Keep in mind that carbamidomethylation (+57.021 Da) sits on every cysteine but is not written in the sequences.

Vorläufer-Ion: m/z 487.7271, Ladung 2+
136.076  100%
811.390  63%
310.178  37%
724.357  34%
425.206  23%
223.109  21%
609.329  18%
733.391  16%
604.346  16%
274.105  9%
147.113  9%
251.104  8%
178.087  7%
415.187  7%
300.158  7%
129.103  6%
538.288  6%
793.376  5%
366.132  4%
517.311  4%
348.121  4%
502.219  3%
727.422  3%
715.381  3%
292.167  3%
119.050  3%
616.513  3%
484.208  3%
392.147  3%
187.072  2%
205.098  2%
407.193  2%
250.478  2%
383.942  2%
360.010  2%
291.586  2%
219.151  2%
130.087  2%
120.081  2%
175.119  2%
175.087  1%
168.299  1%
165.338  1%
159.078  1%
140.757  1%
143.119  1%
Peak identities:
y1	147.11
y2	310.18
y3	425.21
y4	538.29
y5	609.33
y6	724.36
y7	811.39
b2	251.10
b3	366.13
y1-H2O	129.10
y1-NH3	130.09
y2-H2O	292.17
y3-H2O	407.19
y7-H2O	793.38
b3-H2O	348.12
a2	223.11
int DA-CO	159.08
int DA	187.07
int SDA	274.11
int DAI	300.16
int DAID	415.19
imm(Y)	136.08
Potential peptides:
1. YSDAIDYK: 99%
PTMs: none
Calculated monoisotopic mass: 973.4393 Da
Precursor mass error: +0.4 ppm
Intensity explained: 81%
Precursor neutral mass: 973.440 Da
Stretches of unproven order: none

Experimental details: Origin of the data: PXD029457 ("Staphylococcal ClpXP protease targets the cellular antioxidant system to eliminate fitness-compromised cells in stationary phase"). Taxon: Staphylococcus aureus. The proteins underwent trypsin digestion. Data acquired on Orbitrap Fusion Lumos.